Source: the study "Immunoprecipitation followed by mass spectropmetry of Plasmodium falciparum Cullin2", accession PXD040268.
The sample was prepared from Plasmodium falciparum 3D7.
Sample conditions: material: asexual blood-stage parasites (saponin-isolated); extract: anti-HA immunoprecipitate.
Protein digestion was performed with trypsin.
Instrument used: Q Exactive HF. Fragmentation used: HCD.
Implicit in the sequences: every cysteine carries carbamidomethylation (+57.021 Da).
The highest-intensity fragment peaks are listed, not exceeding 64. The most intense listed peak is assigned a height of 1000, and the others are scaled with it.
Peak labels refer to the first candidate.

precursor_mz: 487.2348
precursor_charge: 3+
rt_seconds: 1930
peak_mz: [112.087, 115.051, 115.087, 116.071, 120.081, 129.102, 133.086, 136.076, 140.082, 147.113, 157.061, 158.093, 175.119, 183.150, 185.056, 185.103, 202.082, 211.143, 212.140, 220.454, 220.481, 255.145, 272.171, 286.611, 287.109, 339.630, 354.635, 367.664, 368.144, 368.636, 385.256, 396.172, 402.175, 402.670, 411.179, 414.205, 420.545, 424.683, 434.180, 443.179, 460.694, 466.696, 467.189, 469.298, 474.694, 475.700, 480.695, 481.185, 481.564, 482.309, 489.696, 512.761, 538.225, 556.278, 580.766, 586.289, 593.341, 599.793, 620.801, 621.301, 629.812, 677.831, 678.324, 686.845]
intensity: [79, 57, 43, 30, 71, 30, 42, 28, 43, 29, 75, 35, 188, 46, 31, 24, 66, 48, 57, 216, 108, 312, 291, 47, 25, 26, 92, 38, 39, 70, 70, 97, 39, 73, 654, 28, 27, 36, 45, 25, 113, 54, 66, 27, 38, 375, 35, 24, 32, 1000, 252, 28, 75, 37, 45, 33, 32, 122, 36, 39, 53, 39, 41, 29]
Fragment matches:
* 175.119 = y(1)
* 272.171 = y(2)
* 385.256 = y(3)
* 482.309 = y(4)
* 512.761 = y(8)^2
* 586.289 = y(9)^2
* 629.812 = y(10)^2
* 202.082 = b(2)
* 158.093 = y(1)-NH3
* 255.145 = y(2)-NH3
* 620.801 = y(10)-H2O^2
* 621.301 = y(10)-NH3^2
* 677.831 = y(11)-H2O^2
* 678.324 = y(11)-NH3^2
* 185.056 = b(2)-NH3
* 481.564 = parent-NH3^3
* 183.150 = PL-CO internal
* 211.143 = PL internal
* 112.087 = immonium R-NH3
* 120.081 = immonium F
* 136.076 = immonium Y
What it could be:
1) SNSFVYLEPLPR + a calcium ion in place of two protons (+37.947 Da) (site open)	90%
Organism: Bos taurus | Neutral mass: 1458.683 Da